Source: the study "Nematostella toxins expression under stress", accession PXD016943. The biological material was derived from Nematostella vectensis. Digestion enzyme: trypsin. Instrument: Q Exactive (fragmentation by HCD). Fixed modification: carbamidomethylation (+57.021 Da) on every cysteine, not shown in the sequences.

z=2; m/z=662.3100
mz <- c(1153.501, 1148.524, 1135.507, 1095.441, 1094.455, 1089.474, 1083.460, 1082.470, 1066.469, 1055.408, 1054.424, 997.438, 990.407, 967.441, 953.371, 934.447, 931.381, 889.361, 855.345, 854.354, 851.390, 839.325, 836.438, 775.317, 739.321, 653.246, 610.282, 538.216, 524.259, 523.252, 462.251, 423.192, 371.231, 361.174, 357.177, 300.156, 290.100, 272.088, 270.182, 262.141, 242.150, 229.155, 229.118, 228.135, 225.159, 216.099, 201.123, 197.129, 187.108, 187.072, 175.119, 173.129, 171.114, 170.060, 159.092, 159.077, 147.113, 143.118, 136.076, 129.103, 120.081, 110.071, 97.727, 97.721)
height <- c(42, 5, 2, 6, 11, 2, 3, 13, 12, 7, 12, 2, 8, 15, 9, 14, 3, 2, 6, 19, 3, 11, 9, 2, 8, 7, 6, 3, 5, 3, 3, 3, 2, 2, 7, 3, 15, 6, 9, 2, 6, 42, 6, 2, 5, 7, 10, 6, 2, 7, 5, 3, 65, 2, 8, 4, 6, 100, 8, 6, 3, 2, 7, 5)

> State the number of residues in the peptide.
12 residues long.

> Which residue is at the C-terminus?
Lysine (K).

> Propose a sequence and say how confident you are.
AVADLDESNFDK 99%

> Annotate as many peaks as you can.
a2 = 143.118 | b2 = 171.114 | y10 = 1153.501 | y7 = 854.354 | y8 = 967.441 | y9 = 1082.470 | int(DL-CO) = 201.123 | y6 = 739.321 | int(AD) = 187.072 | b4 = 357.177 | b3 = 242.150 | int(DL) = 229.118 | y5 = 610.282 | y1 = 147.113 | y1-H2O = 129.103 | int(AD-CO) = 159.077 | int(ADL) = 300.156 | y4 = 523.252 | F immonium = 120.081 | y2 = 262.141 | y10-H2O = 1135.507

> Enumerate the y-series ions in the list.
y1, y2, y4, y5, y6, y7, y8, y9 and y10.

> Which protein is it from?
protein disulfide-isomerase (NEMVEDRAFT_v1g239368, A7RMG9), residues 141 to 152.

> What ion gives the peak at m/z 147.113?
m/z 147.113, ion y1, the last residue (K), charge 1+.